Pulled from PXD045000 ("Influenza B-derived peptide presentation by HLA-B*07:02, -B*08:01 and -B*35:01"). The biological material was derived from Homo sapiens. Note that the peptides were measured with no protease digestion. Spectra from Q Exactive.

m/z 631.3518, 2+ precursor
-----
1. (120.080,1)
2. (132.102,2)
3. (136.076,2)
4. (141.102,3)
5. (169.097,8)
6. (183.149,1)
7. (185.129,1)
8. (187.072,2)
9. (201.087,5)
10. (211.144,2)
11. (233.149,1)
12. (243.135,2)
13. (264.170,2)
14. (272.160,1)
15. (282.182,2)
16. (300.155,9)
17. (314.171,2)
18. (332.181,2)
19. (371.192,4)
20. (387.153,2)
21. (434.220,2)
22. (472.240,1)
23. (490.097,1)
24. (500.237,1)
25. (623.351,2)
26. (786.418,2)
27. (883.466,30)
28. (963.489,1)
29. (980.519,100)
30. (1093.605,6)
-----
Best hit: APLPPYFSRTL
Confidence: 99%
Mods: none | Molecular formula: C61H92N14O15 | Monoisotopic mass: 1260.6867 Da | Share of listed intensity explained: 83% | Cleavages seen: 7 of 10 | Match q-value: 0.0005 | Source protein: Mitochondrial mRNA pseudouridine synthase RPUSD3 (RPUSD3, Q6P087)
Peak labels:
ion	m/z
y8	980.52
y7	883.47
b2	169.10
y9	1093.61
a2	141.10
y1	132.10
b3-H2O	264.17
int(PL)	211.14
b3	282.18
b7	786.42
y5	623.35
imm. Y	136.08
int(PL-CO)	183.15
imm. F	120.08
y8-NH3	963.49
y2	233.15